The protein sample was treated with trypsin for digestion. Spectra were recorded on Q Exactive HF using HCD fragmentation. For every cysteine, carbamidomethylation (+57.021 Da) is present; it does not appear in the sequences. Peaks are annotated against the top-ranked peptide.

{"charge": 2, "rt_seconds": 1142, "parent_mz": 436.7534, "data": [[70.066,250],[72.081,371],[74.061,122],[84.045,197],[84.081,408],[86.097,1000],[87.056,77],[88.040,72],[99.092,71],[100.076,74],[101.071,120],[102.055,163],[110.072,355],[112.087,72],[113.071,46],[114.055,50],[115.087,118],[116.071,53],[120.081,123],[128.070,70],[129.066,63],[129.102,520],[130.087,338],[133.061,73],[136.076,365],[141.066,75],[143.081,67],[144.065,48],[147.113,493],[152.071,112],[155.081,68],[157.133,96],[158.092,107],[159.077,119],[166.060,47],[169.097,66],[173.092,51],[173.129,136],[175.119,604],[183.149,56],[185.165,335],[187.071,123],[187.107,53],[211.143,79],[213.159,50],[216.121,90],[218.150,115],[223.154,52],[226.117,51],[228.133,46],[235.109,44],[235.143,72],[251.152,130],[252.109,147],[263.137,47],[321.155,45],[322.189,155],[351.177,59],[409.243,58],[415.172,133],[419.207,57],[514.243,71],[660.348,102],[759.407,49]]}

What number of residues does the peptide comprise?
Peptide length = 7 residues.

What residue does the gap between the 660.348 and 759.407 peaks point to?
Gap: 99.059 | Match: valine (V) | Residue mass: 99.068

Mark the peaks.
[(86.097, "imm L/I"), (129.102, "y1-H2O"), (147.113, "y1"), (84.081, "imm K-NH3"), (72.081, "imm V"), (136.076, "imm Y"), (110.072, "imm H"), (130.087, "y1-NH3"), (185.165, "a2"), (415.172, "NHY internal"), (660.348, "y5"), (87.056, "imm N"), (514.243, "VNHY internal"), (351.177, "VNH internal"), (409.243, "y3"), (213.159, "b2"), (759.407, "y6")]

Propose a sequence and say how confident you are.
LVNHYVK
Chance of being right: 0.98
Could also be: none in contention

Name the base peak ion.
At m/z 86.097 the ion is imm L/I, which denotes the immonium ion of leucine or isoleucine.

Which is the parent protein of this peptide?
DNA replication licensing factor mcm-5 (mcm-5, Q21902, Caenorhabditis elegans), residues 602 to 608.

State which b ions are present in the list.
b2.